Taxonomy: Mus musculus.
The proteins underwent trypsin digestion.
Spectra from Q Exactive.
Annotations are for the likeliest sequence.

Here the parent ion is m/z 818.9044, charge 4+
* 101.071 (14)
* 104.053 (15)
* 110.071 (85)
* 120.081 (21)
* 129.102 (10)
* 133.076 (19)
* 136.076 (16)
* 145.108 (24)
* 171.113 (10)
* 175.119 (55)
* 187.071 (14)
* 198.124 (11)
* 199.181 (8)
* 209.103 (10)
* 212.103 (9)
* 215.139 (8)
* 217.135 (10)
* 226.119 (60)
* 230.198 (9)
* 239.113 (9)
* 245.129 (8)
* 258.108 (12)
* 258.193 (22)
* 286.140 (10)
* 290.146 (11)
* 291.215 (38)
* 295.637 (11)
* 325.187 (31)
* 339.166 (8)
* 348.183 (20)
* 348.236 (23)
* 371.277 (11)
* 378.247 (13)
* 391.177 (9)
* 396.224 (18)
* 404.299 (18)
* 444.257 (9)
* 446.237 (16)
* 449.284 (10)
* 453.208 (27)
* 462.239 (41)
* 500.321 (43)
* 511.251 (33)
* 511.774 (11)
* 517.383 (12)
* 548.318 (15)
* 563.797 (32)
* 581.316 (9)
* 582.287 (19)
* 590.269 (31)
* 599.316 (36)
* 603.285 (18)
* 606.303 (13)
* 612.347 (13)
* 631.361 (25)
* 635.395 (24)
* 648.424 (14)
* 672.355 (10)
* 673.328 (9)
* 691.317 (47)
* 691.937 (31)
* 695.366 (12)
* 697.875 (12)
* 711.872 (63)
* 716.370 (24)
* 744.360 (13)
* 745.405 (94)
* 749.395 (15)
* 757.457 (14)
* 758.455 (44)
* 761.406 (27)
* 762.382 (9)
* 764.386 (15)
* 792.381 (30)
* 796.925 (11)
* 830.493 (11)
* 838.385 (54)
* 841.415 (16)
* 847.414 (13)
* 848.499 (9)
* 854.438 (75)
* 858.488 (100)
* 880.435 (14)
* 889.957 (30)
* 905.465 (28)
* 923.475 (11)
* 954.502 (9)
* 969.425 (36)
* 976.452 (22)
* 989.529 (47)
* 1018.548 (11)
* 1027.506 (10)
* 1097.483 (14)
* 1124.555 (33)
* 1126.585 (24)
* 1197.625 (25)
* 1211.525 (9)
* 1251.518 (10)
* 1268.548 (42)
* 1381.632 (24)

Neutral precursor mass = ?
The expression (m/z − 1.00728) × 4 evaluates to 3271.588 Da.

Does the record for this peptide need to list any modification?
Yes. Modification list: an iTRAQ 4-plex tag on the N-terminus.

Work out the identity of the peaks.
y1 +R at 175.119, y2 +D at 290.146, y3 +Y at 453.208, y4 +H at 590.269, y4^2 at 295.637, y5 +T at 691.317, y6 +F at 838.385, y7 +M at 969.425, y8 +Q at 1097.483, y9 +N at 1211.525, y10 +G at 1268.548, y11 +L at 1381.632, b1 +(itraq4)-L at 258.193, b2 +L at 371.277, b3 +E at 500.321, b4 +M at 631.361, b5 +N at 745.405, b6 +L at 858.488, b7 +M at 989.529, b8 +H at 1126.585, b8^2 at 563.797, b9 +A at 1197.625, b9^2 at 599.316, b11^2 +PQ at 711.872, b12^2 +V at 761.406, b13^2 +A at 796.925, b14^2 +D at 854.438, b15^2 +A at 889.957, y10-17 at 1251.518, a1 at 230.198, a6 at 830.493, int(VA) at 171.113, int(AD) at 187.071, int(PQ-28) at 198.124, int(HA) at 209.103, int(PQ) at 226.119, int(TH) at 239.113, int(ADA) at 258.108, int(VAD) at 286.140, int(PQV) at 325.187, int(APQV) at 396.224, int(PQVAD) at 511.251, int(PQVADA) at 582.287, imm. Q at 101.071, imm. M at 104.053, imm. H at 110.071, imm. F at 120.081, imm. Y at 136.076, cleaved tag at 145.108

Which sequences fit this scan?
1. (itraq4)-LLEMNLMHAPQVADAILGNQMFTHYDR: secure, 99%

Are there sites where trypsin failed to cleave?
No site was missed.

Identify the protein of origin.
Clathrin heavy chain 1 (Cltc, Q68FD5), residues 584 to 610 (other genes whose proteins hold it: 1).

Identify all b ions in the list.
b1, b2, b3, b4, b5, b6, b7, b8, b9, b11, b12, b13, b14 and b15.